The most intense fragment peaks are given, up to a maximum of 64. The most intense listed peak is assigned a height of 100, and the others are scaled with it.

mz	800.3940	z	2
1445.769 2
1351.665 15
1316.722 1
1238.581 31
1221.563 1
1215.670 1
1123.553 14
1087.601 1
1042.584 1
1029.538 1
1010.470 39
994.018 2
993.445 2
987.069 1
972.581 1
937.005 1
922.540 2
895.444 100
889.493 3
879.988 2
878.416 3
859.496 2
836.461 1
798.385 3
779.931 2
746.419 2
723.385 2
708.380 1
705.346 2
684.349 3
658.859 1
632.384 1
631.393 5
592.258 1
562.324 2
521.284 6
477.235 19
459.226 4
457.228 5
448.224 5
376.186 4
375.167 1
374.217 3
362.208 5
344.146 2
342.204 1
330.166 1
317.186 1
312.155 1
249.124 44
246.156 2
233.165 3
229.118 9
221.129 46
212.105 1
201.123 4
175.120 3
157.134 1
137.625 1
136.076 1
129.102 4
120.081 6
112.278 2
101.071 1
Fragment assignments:
y1+ +R	175.120
y2+ +A	246.156
y3+ +Q	374.217
y4+ +F	521.284
y5+ +Y	684.349
y6+ +N	798.385
y7+ +P	895.444
y7++	448.224
y8+ +D	1010.470
y9+ +I	1123.553
y10+ +D	1238.581
y11+ +I	1351.665
b2+ +TF	249.124
b3+ +I	362.208
b4+ +D	477.235
b6+ +ID	705.346
y7-NH3+	878.416
y8-NH3+	993.445
y10-NH3+	1221.563
b4-H2O+	459.226
a2+	221.129
internal ID-CO	201.123
internal PN	212.105
internal ID	229.118
internal IDI	342.204
internal DID	344.146
internal PNY	375.167
internal FID	376.186
internal IDID	457.228
imm(Q)	101.071
imm(F)	120.081
imm(Y)	136.076
Match: TFIDIDPNYFQAR
Confidence: 99%
Mods: none
Mass error: +0.3 ppm
Bonds covered: 11 of 12
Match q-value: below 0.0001
Source protein: histidine kinase (Celly_3115, F0RDX7)
Species: Cellulophaga lytica
Neutral mass: 1598.773 Da
Stretches of unproven order: T1-F2

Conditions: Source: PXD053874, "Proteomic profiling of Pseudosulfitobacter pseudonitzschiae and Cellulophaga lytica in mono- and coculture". Organisms in this study: Cellulophaga lytica and Pseudosulfitobacter pseudonitzschiae. Conditions of this sample: material: cells from agar colonies; medium: RMAR agar (1.2% agar). Proteolysis: trypsin. Fragmentation by HCD; spectra measured on Orbitrap Exploris 480.